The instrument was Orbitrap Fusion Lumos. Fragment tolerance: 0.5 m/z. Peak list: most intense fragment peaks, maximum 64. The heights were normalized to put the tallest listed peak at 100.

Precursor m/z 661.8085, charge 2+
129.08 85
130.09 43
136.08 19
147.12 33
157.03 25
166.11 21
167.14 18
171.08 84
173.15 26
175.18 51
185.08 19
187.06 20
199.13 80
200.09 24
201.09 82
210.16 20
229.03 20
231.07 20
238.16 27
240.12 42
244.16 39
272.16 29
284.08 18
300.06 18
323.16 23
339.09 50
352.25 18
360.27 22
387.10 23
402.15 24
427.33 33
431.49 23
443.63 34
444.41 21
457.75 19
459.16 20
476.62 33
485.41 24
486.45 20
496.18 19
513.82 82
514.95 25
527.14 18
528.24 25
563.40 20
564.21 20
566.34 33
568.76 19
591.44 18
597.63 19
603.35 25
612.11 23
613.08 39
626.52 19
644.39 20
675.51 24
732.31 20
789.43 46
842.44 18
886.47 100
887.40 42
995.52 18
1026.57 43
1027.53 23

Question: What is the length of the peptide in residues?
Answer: Number of residues: 13.

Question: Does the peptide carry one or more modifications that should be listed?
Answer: Yes, the peptide has phosphorylation on T4.

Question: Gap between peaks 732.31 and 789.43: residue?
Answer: The spacing comes out at 57.12. That corresponds to glycine (G), residue mass 57.02.

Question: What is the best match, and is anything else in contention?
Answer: VVGT(+79.97)PGGSEVGQR (99%)

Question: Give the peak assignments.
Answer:
171.08 → a2+
175.18 → y1+
199.13 → b2+
238.16 → b3-H2O+
339.09 → b4-H3PO4+
360.27 → y3+
443.63 → y9++
459.16 → y4+
485.41 → y10-H3PO4++
513.82 → y11-H3PO4++
591.44 → b6+
613.08 → precursor-H3PO4++
675.51 → y6+
732.31 → y7+
789.43 → y8+
886.47 → y9+
887.40 → y9+ iso1
1026.57 → y11-H3PO4+
1027.53 → y11-H3PO4+ iso1